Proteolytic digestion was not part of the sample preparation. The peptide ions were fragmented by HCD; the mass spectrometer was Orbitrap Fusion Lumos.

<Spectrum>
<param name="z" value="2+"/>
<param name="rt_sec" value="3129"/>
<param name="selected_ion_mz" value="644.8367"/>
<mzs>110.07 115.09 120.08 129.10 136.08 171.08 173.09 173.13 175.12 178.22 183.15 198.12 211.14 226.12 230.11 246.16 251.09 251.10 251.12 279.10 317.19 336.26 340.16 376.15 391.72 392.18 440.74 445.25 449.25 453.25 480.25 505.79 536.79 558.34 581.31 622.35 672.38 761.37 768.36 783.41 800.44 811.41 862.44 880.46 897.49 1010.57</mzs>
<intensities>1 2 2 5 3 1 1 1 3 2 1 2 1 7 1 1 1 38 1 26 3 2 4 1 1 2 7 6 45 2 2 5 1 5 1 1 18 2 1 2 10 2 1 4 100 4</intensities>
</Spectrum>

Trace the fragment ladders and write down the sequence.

In neutral form, the 2+ precursor at m/z 644.8367 has a mass of 1287.659 Da.

From the C-terminus, the y series, with water plus one proton (19.018) as its origin:
y1 175.12: +156.10 = R
y2 246.16: +71.04 = A
y3 317.19: +71.03 = A
y4 445.25: +128.06 = Q
y5 558.34: +113.09 = L/I
y6 672.38: +114.04 = N
y7 800.44: +128.06 = Q
y8 897.49: +97.05 = P
y9 1010.57: +113.08 = L/I
Step from the final y ion to the whole peptide (MH+): 278.10 = a mass that would fit D + Y, or F + M

b fragments, read from the N-terminus, starting with one proton (1.007):
b2 279.10: +278.09 = a mass that would fit D + Y, or F + M, or M + M(+15.99)
b3 392.18: +113.08 = L/I

What the steps support is (278.09 Da)LPQNLQAAR; they leave the rest open. Read L as L or I.

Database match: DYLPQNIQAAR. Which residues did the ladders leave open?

- DY: calculated 278.090, observed 278.09
The whole peptide comes to 1287.657 Da, against 1287.659 measured.

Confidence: very high, 99%
Explained peaks: 175.12 is y1, 246.16 is y2, 317.19 is y3, 445.25 is y4, 558.34 is y5, 672.38 is y6, 800.44 is y7, 897.49 is y8, 449.25 is y8++, 1010.57 is y9, 505.79 is y9++, 279.10 is b2, 392.18 is b3, 783.41 is y7-NH3, 880.46 is y8-NH3, 440.74 is y8-NH3++, 251.10 is a2, 183.15 is internal LP-CO, 198.12 is internal PQ-CO, 211.14 is internal LP, 226.12 is internal PQ, 340.16 is internal PQN, 453.25 is internal LPQN, 581.31 is internal PQNIQ, 136.08 is imm. Y